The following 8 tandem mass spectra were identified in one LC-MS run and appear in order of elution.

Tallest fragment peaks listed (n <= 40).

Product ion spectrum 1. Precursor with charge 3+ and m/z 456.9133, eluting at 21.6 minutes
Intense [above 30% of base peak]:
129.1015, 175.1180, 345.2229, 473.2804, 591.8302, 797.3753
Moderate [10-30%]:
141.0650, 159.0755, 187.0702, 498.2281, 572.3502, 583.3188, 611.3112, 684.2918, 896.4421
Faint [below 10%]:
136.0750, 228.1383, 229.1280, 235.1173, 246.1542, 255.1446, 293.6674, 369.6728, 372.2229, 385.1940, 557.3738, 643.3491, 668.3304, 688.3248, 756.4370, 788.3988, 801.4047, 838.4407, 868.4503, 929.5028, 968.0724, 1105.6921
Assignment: GEPREDLVQVAR, probability 99%
Explained intensity: 75% | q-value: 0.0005
Marked peaks:
- y10 2+, 591.8302
- y4, 473.2804
- y3, 345.2229
- b7, 797.3753
- y1, 175.1180
- b6, 684.2918
- a2, 159.0755
- b2, 187.0702
- internal PRED, 498.2281
- internal PREDL, 611.3112
- y10-NH3 2+, 583.3188
- y5, 572.3502
- b8, 896.4421
- y2, 246.1542
- y2-NH3, 229.1280
- a8, 868.4503
- y8, 929.5028

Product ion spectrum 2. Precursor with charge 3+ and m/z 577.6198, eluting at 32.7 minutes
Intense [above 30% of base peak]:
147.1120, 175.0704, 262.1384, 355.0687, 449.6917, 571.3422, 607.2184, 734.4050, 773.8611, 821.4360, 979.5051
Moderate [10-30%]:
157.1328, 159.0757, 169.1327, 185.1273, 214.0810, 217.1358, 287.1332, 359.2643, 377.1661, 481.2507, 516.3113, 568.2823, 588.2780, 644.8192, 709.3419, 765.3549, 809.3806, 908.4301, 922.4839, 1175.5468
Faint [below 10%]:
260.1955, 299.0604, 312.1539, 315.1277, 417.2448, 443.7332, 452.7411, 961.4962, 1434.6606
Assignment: LAEELGEDAEERLEK, probability 90%
Explained intensity: 22% | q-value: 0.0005
Marked peaks:
- y13 2+, 773.8611
- y1, 147.1120
- y14 2+, 809.3806
- y11 2+, 644.8192
- y10 2+, 588.2780
- a2, 157.1328
- b2, 185.1273
- y10, 1175.5468
- y12 2+, 709.3419
- y13-NH3 2+, 765.3549
Apparently also in the isolation window: SSGTSYPDVLK (2+), giving b2 175.0704, y2 260.1955, y3 359.2643, y5 571.3422, y6 734.4050, y7 821.4360, y8 922.4839, y9 979.5051

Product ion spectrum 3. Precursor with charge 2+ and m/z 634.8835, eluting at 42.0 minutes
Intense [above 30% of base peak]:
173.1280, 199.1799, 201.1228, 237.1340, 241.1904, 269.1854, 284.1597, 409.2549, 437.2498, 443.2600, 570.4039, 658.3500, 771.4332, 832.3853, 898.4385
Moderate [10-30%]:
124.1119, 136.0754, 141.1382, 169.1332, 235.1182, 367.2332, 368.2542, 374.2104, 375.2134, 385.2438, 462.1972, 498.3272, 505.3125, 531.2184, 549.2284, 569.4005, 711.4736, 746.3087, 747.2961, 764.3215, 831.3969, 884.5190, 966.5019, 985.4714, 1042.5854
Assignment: LLSAILGSAPQAK, probability 90%
Explained intensity: 25% | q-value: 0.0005
Marked peaks:
- y7, 658.3500
- y2-NH3, 201.1228
- y8, 771.4332
- y4, 443.2600
- a2, 199.1799
- b4, 385.2438
- b4-H2O, 367.2332
- y11, 1042.5854
- y9, 884.5190
- b5, 498.3272

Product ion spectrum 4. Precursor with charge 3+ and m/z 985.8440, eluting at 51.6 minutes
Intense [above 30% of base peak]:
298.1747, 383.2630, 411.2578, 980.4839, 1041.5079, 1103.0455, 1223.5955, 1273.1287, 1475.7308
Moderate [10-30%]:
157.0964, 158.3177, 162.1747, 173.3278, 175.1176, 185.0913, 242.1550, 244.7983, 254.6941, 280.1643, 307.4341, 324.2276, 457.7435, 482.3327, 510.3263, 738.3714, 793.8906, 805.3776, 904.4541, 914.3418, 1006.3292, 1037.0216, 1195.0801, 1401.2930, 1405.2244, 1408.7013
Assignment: SPILVGGQMLNLQEPSHLHVMGEVVDR, probability 90%
Explained intensity: 78% | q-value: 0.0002
Marked peaks:
- y22 2+, 1223.5955
- b3, 298.1747
- b4, 411.2578
- y13, 1475.7308
- y23 2+, 1273.1287
- y17 2+, 980.4839
- y9, 1041.5079
- a4, 383.2630
- y1, 175.1176
- b5, 510.3263
- y21 2+, 1195.0801
- y7, 805.3776
- b3-H2O, 280.1643
- y13 2+, 738.3714
- y18 2+, 1037.0216
- internal PIL, 324.2276
- a5, 482.3327
- y8, 904.4541
- a2, 157.0964
- y14-H2O 2+, 793.8906
- b2, 185.0913

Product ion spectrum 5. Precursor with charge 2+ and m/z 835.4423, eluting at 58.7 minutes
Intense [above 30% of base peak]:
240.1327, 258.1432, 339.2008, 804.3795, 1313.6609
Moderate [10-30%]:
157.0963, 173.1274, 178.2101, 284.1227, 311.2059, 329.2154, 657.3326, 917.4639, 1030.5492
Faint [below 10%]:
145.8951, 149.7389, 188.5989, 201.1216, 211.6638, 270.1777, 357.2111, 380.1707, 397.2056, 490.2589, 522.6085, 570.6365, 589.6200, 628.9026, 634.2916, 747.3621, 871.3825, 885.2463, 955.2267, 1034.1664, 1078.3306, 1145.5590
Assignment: GVTVPADLLGAADDLSR, probability 99%
Explained intensity: 76% | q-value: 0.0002
Marked peaks:
- y13, 1313.6609
- b3-H2O, 240.1327
- y8, 804.3795
- b3, 258.1432
- b4-H2O, 339.2008
- y13 2+, 657.3326
- y9, 917.4639
- y10, 1030.5492
- b2, 157.0963
- internal PAD, 284.1227
- a4, 329.2154
- internal VT-CO, 173.1274
- internal PADL, 397.2056
- y7, 747.3621
- b4, 357.2111
- internal VT, 201.1216
- y4, 490.2589

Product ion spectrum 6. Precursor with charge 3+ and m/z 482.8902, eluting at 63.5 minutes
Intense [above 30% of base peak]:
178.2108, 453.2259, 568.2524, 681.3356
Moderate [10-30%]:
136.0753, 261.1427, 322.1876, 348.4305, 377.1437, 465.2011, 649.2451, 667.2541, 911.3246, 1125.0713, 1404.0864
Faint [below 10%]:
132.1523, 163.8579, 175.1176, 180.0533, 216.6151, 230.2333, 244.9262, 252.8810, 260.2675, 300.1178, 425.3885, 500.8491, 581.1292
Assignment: TSEYADVLDMFR, probability 99%
Explained intensity: 54% | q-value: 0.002
Marked peaks:
- y4, 568.2524
- y3, 453.2259
- y5, 681.3356
- b6, 667.2541
- b6-H2O, 649.2451
- imm Y, 136.0753
- y2, 322.1876
- b3-H2O, 300.1178
- y1, 175.1176

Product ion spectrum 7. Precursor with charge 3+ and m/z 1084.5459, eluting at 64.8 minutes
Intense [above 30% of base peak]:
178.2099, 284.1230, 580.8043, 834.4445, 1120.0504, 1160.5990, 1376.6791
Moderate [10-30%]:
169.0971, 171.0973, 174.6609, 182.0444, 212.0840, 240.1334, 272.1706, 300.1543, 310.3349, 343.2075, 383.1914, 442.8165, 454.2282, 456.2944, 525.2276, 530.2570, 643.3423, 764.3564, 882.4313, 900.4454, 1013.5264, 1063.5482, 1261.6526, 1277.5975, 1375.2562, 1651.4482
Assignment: ADLAPADVFLPGDSPAPAAVDTPGTASGYALAPR, probability 90%
Explained intensity: 76% | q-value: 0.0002
Marked peaks:
- y12, 1160.5990
- y24 2+, 1120.0504
- y8, 834.4445
- y12 2+, 580.8043
- y14, 1376.6791
- internal PAD, 284.1230
- internal PADVFL, 643.3423
- b10, 1013.5264
- y2, 272.1706
- y13, 1261.6526
- internal PADV, 383.1914
- y3, 343.2075
- y11, 1063.5482
- internal PAAVD, 454.2282
- internal APA, 240.1334
- b9, 900.4454
- internal PGDSPA, 525.2276
- internal AP, 169.0971
- internal PADVF, 530.2570
- b3, 300.1543
- b9-H2O, 882.4313
- y4, 456.2944

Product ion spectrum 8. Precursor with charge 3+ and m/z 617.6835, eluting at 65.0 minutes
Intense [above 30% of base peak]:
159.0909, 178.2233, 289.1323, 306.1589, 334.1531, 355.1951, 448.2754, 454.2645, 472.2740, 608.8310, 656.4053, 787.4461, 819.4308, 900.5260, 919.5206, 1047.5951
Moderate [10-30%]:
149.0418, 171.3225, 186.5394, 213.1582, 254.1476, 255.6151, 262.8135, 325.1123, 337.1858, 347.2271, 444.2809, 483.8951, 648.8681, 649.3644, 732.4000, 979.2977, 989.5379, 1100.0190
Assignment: VLNLDPPLGISGTLWQK, probability 90%
Explained intensity: 23% | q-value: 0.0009
Marked peaks:
- b9, 919.5206
- y7, 819.4308
- imm W, 159.0909
- y6, 732.4000
- y9, 989.5379
- y12 2+ iso1, 649.3644
- y12 2+, 648.8681
- b2, 213.1582
Apparently also in the isolation window: WFLMASPILR (2+), giving b2 334.1531, y6 656.4053, y7 787.4461, y8 900.5260, y9 1047.5951

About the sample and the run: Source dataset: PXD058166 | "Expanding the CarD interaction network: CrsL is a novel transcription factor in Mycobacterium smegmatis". The sample material stems from Mycolicibacterium smegmatis. Conditions of this sample: material: cells; genotype: CarD-FLAG; treatment: anhydrotetracycline induction; dose: 1 ng/mL anhydrotetracycline; time: stationary phase (24 h); medium: Middlebrook 7H9 with 0.2% glycerol and 0.05% Tween 80; extract: anti-FLAG immunoprecipitation eluate. The protease here was trypsin. MS instrument: Orbitrap Fusion Lumos | fragmentation: HCD.